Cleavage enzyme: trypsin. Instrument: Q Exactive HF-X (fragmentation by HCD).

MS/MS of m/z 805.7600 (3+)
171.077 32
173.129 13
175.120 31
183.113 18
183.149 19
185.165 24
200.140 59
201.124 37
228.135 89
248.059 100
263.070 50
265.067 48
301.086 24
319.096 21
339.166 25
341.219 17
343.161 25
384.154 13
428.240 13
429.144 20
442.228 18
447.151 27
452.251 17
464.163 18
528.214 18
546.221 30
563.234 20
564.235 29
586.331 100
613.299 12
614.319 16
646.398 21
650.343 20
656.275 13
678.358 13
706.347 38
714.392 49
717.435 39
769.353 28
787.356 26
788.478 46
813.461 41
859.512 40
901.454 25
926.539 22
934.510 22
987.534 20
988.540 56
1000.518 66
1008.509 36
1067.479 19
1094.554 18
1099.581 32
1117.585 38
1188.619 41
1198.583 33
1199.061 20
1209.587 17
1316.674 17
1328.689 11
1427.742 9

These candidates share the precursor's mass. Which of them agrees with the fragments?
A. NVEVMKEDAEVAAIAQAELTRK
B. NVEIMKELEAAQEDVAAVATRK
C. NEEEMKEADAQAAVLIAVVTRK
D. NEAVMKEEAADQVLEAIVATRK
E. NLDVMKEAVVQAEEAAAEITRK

Option E. The number of matched b and y ions is 5 for A, 1 for B, 0 for C, 0 for D and 18 for E.

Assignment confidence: 0.99
Fragment assignments: 646.398 = y5; 717.435 = y6; 788.478 = y7; 859.512 = y8; 988.540 = y9; 1117.585 = y10; 1188.619 = y11; 1316.674 = y12; 987.534 = y18^2; 1094.554 = y20^2; 228.135 = b2; 343.161 = b3; 442.228 = b4; 901.454 = b8; 1000.518 = b9; 1099.581 = b10; 614.319 = b11^2; 1427.742 = b13; 650.343 = y12-NH3^2; 200.140 = a2